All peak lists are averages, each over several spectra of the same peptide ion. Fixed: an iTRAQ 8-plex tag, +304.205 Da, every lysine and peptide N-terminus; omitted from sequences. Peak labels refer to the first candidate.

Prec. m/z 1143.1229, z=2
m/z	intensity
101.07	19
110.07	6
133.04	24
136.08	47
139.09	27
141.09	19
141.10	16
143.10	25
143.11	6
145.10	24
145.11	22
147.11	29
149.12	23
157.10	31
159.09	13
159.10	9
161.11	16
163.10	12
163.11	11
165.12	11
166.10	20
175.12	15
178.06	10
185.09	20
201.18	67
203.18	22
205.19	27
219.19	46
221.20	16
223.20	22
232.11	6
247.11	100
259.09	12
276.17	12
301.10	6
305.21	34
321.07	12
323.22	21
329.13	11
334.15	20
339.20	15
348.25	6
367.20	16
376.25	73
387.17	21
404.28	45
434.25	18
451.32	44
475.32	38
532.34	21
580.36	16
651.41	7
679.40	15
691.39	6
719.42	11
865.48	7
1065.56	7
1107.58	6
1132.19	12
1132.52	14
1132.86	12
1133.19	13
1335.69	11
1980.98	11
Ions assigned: 451.32 [y1 +K], 580.36 [y2 +E], 1065.56 [y6], 376.25 [b1 +A], 475.32 [b2 +V], 532.34 [b3 +G], 679.40 [b4 +F], 865.48 [b5 +W], 1107.58 [b7 +QN], 1335.69 [b9 +LD], 691.39 [y3-NH3], 348.25 [a1], 651.41 [a4], 101.07 [immonium Q], 159.09 [immonium W], 305.21 [whole tag]
Candidate: AVGFWQNLDELQEK
How sure: 99%
Modified residues: only the fixed ones; Elemental formula: C90[13C]14H161N25[15N]2O30; Share of listed intensity explained: 24%; Bond coverage: 10 of 13; Source protein: Glycerol kinase (glpK, P0A6F3); Protein positions: 451-464; Taxon: Escherichia coli

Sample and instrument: Species: Escherichia coli. Note that fragmentation was by HCD.